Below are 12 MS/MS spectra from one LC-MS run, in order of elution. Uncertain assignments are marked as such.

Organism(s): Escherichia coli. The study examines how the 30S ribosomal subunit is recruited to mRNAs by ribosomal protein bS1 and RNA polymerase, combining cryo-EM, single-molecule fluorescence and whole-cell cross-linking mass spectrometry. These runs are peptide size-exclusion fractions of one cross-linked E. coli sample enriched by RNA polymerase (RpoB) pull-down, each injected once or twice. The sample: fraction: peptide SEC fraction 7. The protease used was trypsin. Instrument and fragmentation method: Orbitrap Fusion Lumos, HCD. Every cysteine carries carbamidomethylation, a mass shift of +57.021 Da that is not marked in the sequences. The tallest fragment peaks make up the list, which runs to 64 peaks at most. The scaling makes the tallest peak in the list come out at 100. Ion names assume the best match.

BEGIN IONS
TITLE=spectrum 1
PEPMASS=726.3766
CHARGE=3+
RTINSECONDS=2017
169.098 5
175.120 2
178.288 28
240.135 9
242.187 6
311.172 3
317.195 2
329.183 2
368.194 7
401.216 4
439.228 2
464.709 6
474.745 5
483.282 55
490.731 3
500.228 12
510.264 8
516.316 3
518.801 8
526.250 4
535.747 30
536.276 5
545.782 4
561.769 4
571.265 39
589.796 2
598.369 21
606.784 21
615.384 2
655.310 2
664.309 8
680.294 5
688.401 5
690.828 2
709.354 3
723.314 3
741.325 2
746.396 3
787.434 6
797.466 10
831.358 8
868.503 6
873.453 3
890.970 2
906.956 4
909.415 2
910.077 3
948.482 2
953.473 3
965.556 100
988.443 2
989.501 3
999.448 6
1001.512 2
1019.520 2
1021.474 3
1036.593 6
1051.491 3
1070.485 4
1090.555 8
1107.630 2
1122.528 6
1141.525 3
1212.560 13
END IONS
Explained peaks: none made
Rank 1: not identified

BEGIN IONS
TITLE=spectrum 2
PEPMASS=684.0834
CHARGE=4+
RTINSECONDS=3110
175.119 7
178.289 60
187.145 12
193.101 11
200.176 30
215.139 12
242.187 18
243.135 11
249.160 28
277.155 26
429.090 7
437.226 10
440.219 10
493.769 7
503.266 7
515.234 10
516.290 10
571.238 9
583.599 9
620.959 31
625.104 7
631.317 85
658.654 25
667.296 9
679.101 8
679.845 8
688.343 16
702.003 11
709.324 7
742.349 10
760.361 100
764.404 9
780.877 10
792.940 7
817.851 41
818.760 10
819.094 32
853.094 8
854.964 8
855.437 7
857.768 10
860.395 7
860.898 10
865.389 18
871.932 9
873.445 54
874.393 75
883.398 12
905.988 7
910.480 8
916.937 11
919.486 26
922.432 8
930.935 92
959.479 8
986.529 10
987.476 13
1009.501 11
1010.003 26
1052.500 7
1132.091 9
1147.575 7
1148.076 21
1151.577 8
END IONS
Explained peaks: {"y1+": 175.12, "internal LE-CO": 215.14, "internal LE": 243.14, "y8++": 437.23, "y9++": 493.77, "y5+": 516.29, "b17+++": 620.96, "y6+": 631.32, "b18+++": 658.65, "b13++": 709.32, "y7-H2O+": 742.35, "y7+": 760.36, "b15++": 817.85, "y8-H2O+": 855.44, "b8-H2O+": 865.39, "y8+": 873.45, "b16++": 874.39, "b8+": 883.40, "b17++": 930.94, "y9+": 986.53, "b18++": 987.48, "y19-H2O++": 1010.00}
Rank 1: HPEGEFSVDKGYACGLLLEN[+0.9840]GGNLR
Chance of being right: 90%
Alternative assignments: n/a

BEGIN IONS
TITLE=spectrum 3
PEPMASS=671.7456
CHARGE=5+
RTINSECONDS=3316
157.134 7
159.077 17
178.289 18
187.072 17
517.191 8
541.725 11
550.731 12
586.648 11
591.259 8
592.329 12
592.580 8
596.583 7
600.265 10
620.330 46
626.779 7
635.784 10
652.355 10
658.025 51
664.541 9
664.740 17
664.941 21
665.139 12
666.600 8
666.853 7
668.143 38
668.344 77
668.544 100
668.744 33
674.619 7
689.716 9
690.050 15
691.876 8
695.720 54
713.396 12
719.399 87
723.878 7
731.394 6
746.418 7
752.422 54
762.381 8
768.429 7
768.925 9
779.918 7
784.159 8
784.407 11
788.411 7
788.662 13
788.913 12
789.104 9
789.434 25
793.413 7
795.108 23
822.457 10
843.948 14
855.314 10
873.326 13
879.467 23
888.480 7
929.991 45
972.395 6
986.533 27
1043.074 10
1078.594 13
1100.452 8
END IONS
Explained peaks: {"a2+": 159.08, "b2+": 187.07, "b5+": 517.19, "y15+++": 586.65, "y16+++": 620.33, "y17+++": 658.03, "precursor-H2O^5": 668.14, "precursor-NH3^5": 668.34, "precursor-NH3^5 isotope": 668.54, "precursor-NH3^5 2nd isotope": 668.74, "y18+++": 695.72, "y19+++": 719.40, "y20+++": 752.42, "y13++": 779.92, "y21+++": 795.11, "y14++": 843.95, "b9-H2O+": 855.31, "b9+": 873.33, "y15++": 879.47, "y16++": 929.99, "b10+": 972.40, "y17++": 986.53, "y18++": 1043.07, "y19++": 1078.59, "b11+": 1100.45}
Rank 1: DANDTGST[-18.0106]EVQVALLTAQINHLQGHFAEHKK
Chance of being right: 15%
Alternative assignments: DANDTGS[-18.0106]TEVQVALLTAQINHLQGHFAEHKK, 10%; DANDTGSTE[-18.0106]VQVALLTAQINHLQGHFAEHKK, 10%

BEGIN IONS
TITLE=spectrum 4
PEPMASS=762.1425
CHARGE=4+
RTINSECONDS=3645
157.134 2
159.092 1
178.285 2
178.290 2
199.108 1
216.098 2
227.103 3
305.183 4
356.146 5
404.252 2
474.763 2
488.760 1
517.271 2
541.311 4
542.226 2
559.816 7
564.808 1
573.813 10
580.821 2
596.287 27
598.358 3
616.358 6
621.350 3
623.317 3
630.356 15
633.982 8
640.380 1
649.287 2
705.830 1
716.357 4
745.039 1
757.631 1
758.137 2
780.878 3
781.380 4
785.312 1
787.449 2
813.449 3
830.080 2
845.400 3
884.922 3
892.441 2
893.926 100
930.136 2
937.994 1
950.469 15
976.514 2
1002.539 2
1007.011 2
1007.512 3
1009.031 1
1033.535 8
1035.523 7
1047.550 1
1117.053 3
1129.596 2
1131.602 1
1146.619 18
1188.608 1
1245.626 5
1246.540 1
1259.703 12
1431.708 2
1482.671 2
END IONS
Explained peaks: {"imm W": 159.09, "internal PE-CO": 199.11, "internal SQ": 216.10, "internal PE": 227.10, "y3+": 305.18, "internal PEE": 356.15, "y4+": 404.25, "b8++": 488.76, "b9++": 517.27, "y5+": 541.31, "internal PEEW": 542.23, "b10-H2O++": 564.81, "b10++": 573.81, "y16+++": 596.29, "b5+": 598.36, "b11-H2O++": 621.35, "y12++": 623.32, "b11++": 630.36, "y17+++": 633.98, "y6+": 640.38, "y13++": 716.36, "y20+++": 745.04, "y14++": 780.88, "y14++ isotope": 781.38, "y7+": 787.45, "b7+": 813.45, "y15++": 845.40, "y16-H2O++": 884.92, "y16++": 893.93, "y17++": 950.47, "b8+": 976.51, "y9+": 1002.54, "y18++": 1007.01, "y18++ isotope": 1007.51, "b9+": 1033.54, "y19++": 1035.52, "y20++": 1117.05, "b10-NH3+": 1129.60, "b10+": 1146.62, "y11+": 1188.61, "y12+": 1245.63, "b11+": 1259.70, "y13+": 1431.71}
Rank 1: VKNE[+14.0157]LSQYGILPEEWGGESQFVHVSAK
Chance of being right: 75%
Alternative assignments: VK[+14.0157]NELSQYGILPEEWGGESQFVHVSAK, 10%

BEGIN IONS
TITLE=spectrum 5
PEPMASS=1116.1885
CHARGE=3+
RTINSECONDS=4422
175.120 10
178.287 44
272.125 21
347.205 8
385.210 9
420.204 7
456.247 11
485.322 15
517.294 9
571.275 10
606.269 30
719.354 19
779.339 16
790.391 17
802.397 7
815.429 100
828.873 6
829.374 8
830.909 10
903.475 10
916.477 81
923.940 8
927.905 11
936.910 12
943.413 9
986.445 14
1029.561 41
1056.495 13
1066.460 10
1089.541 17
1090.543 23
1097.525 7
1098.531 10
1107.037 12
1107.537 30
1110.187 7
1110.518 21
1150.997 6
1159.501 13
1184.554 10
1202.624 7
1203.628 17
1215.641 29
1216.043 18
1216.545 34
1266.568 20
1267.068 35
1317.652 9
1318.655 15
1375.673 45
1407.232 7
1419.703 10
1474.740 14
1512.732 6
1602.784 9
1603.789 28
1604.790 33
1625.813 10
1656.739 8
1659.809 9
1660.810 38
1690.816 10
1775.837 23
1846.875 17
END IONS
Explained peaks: {"y1+": 175.12, "y3+": 347.21, "b14++": 779.34, "y13++": 802.40, "y7+": 815.43, "b15++": 828.87, "b15++ isotope": 829.37, "y8+": 916.48, "b17-H2O++": 927.91, "b17++": 936.91, "b9+": 943.41, "b18++": 986.45, "y9+": 1029.56, "b10+": 1056.50, "b19++": 1066.46, "precursor-H2O+++": 1110.19, "precursor-NH3+++": 1110.52, "b20-NH3++": 1151.00, "b20++": 1159.50, "b11+": 1184.55, "y10+": 1215.64, "b21++": 1216.04, "b21++ isotope": 1216.55, "b22++": 1266.57, "b22++ isotope": 1267.07, "y11+": 1375.67, "y12+": 1474.74, "y13+": 1603.79, "y13+ isotope": 1604.79, "b15+": 1656.74, "y14+": 1690.82}
Rank 1: SCVSHGPFALQEDEVSEVCWLTPEEITAR
Chance of being right: 99%
Alternative assignments: n/a

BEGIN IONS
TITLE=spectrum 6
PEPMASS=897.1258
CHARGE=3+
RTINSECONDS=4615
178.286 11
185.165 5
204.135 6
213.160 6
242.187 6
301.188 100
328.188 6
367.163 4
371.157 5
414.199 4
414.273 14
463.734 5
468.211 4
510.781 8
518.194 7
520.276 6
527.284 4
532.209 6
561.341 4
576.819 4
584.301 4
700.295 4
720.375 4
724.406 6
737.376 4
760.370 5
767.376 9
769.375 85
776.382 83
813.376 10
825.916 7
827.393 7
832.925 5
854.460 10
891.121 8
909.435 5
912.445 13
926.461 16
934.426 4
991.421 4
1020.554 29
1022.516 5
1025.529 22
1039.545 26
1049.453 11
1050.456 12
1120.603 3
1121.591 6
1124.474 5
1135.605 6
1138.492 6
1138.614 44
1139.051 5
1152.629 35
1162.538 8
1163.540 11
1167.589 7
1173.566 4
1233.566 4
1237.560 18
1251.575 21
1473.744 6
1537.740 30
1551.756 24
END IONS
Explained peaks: none made
Rank 1: unassigned

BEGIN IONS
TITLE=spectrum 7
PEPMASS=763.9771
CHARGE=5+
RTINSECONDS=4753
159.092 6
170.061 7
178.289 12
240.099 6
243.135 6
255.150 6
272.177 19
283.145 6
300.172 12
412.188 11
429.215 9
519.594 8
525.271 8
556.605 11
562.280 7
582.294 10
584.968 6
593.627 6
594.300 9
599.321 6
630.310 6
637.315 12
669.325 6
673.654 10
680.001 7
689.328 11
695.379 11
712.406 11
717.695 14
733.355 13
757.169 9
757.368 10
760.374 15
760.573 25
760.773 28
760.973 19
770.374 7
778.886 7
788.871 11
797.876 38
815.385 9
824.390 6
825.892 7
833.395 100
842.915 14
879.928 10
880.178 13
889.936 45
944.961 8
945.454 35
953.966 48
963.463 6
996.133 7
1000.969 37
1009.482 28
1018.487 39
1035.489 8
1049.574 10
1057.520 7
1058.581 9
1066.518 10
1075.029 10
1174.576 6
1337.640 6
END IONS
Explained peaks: {"imm W": 159.09, "internal LE": 243.14, "a2+": 272.18, "b2+": 300.17, "b3+": 429.22, "y14+++": 593.63, "b5+": 599.32, "y10++": 669.33, "y5+": 689.33, "b6+": 712.41, "y11++": 733.36, "precursor-H2O^5": 760.37, "precursor-NH3^5": 760.57, "precursor-NH3^5 isotope": 760.77, "precursor-NH3^5 2nd isotope": 760.97, "b13++": 770.37, "y12-H2O++": 788.87, "y12++": 797.88, "y13-H2O++": 824.39, "b14-NH3++": 825.89, "y13++": 833.40, "y14++": 889.94, "y15-H2O++": 944.96, "y15-NH3++": 945.45, "y15++": 953.97, "y23+++": 963.46, "y16-H2O++": 1009.48, "y16++": 1018.49, "y25+++": 1035.49, "b9+": 1057.52, "y17-NH3++": 1066.52, "y17++": 1075.03, "y9+": 1174.58, "y10+": 1337.64}
Rank 1: WLELGLTDEEKQN[-17.0265]QLEQLAEQYDELKHEFEK
Chance of being right: 40%
Alternative assignments: WLELGLTDEEKQNQLEQ[-17.0265]LAEQYDELKHEFEK, 10%; WLELGLTDEEKQNQ[-17.0265]LEQLAEQYDELKHEFEK, 10%; WLELGLTDEEKQ[-17.0265]NQLEQLAEQYDELKHEFEK, 10%

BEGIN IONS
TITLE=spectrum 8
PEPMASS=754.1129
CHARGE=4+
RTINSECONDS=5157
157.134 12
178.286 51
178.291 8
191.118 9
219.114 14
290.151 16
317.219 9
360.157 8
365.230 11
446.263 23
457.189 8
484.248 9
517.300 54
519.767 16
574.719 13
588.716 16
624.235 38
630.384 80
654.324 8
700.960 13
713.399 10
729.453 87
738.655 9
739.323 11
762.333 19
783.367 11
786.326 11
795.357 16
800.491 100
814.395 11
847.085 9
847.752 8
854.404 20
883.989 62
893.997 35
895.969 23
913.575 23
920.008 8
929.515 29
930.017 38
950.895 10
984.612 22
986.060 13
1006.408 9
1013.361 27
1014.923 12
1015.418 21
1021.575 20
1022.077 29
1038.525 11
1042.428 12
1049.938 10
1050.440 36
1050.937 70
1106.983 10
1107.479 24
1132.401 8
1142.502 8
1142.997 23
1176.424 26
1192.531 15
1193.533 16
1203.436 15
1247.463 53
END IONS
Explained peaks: {"y3+": 317.22, "y7++": 365.23, "y4+": 446.26, "b5-H2O+": 457.19, "y5+": 517.30, "y6+": 630.38, "y7+": 729.45, "y8+": 800.49, "y18++": 883.99, "y9+": 913.58, "y10+": 984.61, "b11+": 1013.36, "b12+": 1176.42, "b13+": 1247.46}
Rank 1: GMNTAVGDEGGYAPNLGSNAEALAVIAEAVK plus an aluminium ion in place of three protons (+23.958 Da), site not determined
Chance of being right: 40%
Alternative assignments: n/a

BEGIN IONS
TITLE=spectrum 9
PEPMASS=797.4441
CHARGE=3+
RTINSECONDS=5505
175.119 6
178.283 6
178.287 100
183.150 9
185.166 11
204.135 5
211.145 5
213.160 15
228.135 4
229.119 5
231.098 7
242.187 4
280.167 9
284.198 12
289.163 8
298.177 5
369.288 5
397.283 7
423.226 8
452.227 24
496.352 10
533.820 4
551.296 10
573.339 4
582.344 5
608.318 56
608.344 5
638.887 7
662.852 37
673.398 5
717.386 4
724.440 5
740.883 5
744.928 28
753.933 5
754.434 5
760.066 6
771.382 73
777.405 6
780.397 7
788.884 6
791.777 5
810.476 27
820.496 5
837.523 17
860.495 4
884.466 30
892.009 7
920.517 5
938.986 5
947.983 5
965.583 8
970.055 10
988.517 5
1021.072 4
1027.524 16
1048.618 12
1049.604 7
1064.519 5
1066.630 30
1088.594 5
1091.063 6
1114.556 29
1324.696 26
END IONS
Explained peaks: {"y1+": 175.12, "internal PL-CO": 183.15, "a2+": 185.17, "internal PL": 211.15, "b2+": 213.16, "internal NL": 228.14, "internal SE[+14.0157]": 231.10, "internal PLS-H2O": 280.17, "b3+": 284.20, "y2+": 289.16, "internal PLS": 298.18, "a4+": 369.29, "b4+": 397.28, "y3+": 452.23, "b5+": 496.35, "y4+": 551.30, "y5+": 608.32, "y11++": 662.85, "internal PLSE[+14.0157]LY": 717.39, "b7+": 724.44, "y6+": 771.38, "y14++": 777.41, "b8-NH3+": 820.50, "b8+": 837.52, "y7+": 884.47, "y17-H2O++": 938.99, "y17++": 947.98, "b10+": 965.58, "y18-H2O++": 988.52, "y8+": 1027.52, "b11-H2O+": 1048.62, "b11-NH3+": 1049.60, "b11+": 1066.63, "y9+": 1114.56, "y11+": 1324.70}
Rank 1: VIALVNNLGATPLSE[+14.0157]LYGVYNR
Chance of being right: 90%
Alternative assignments: n/a

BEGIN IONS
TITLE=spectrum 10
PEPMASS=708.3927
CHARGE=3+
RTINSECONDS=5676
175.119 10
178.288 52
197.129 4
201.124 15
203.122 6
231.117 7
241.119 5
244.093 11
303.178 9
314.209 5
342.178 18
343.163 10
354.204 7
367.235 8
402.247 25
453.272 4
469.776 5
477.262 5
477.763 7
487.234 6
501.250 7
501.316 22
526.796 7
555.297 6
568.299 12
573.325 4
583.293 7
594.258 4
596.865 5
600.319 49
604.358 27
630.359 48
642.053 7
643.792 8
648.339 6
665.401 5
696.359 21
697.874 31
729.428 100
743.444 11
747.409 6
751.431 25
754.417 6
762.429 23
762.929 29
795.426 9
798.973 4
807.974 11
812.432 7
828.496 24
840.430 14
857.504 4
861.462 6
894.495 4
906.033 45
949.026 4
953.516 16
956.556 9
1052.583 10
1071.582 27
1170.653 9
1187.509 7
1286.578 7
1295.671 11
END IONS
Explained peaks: {"y1+": 175.12, "a2+": 203.12, "b2+": 231.12, "internal PE[+14.0157]": 241.12, "internal DQ": 244.09, "y2+": 303.18, "internal VDQ": 343.16, "internal LPE[+14.0157]": 354.20, "y3+": 402.25, "internal PE[+14.0157]LV": 453.27, "y8-H2O++": 469.78, "b5+": 487.23, "y4+": 501.32, "internal PE[+14.0157]LVD": 568.30, "b6-NH3+": 583.29, "b6+": 600.32, "y5+": 630.36, "internal PE[+14.0157]LVDQ": 696.36, "y6+": 729.43, "y13++": 762.43, "y13++ isotope": 762.93, "a8+": 812.43, "y7+": 828.50, "b8+": 840.43, "b9+": 953.52, "y8+": 956.56, "b10+": 1052.58, "y9+": 1071.58, "y10+": 1170.65, "b12+": 1295.67}
Rank 1: VMGQALPE[+14.0157]LVDQVVEVVQR
Chance of being right: 90%
Alternative assignments: n/a

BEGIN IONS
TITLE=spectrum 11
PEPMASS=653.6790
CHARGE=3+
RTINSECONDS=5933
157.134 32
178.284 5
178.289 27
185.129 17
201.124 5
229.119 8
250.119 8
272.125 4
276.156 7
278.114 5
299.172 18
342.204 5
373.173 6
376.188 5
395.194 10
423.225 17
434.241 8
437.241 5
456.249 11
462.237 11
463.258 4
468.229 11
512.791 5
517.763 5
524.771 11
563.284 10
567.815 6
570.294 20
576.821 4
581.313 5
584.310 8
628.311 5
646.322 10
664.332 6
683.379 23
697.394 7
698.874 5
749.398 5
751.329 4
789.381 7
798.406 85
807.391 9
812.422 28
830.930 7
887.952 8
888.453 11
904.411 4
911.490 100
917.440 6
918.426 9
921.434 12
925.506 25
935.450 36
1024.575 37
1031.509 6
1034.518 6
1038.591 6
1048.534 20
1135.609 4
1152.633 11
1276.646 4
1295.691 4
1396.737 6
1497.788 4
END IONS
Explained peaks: {"a2+": 157.13, "b2+": 185.13, "internal LD-CO": 201.12, "internal LD": 229.12, "internal NY-CO": 250.12, "internal E[+14.0157]Q": 272.13, "y2+": 276.16, "internal NY": 278.11, "b3+": 299.17, "internal ILD": 342.20, "internal TE[+14.0157]Q": 373.17, "internal DLF": 376.19, "y3+": 423.23, "a4+": 434.24, "y7++": 456.25, "b4+": 462.24, "y8++": 512.79, "b5+": 563.28, "y9-H2O++": 567.82, "y4+": 570.29, "y9++": 576.82, "b6-H2O+": 646.32, "b6+": 664.33, "y5+": 683.38, "y11++": 698.87, "y12++": 749.40, "b7-H2O+": 789.38, "y6+": 798.41, "b7+": 807.39, "y13++": 830.93, "y14++": 887.95, "y14++ isotope": 888.45, "y7+": 911.49, "b8-H2O+": 917.44, "b8-NH3+": 918.43, "b8+": 935.45, "y8+": 1024.58, "b9-NH3+": 1031.51, "b9+": 1048.53, "y9-NH3+": 1135.61, "y9+": 1152.63, "b11+": 1276.65, "y10+": 1295.69, "y11+": 1396.74, "y12+": 1497.79}
Rank 1: ALNYTTE[+14.0157]QILDLFFEK
Chance of being right: 90%
Alternative assignments: n/a

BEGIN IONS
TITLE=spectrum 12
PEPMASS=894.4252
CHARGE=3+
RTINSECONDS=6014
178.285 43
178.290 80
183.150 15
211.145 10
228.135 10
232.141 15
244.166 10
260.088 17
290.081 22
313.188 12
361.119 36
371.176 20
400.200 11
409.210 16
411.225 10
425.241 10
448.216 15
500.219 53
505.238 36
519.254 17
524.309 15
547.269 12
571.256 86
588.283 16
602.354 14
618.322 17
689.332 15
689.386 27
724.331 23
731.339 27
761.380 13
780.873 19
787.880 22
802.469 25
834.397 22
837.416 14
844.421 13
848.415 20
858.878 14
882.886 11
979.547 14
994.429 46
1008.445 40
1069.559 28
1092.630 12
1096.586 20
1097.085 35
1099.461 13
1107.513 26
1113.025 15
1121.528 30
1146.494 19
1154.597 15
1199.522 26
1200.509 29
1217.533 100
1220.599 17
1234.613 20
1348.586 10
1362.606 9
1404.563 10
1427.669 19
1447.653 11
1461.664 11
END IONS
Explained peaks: none made
Rank 1: unknown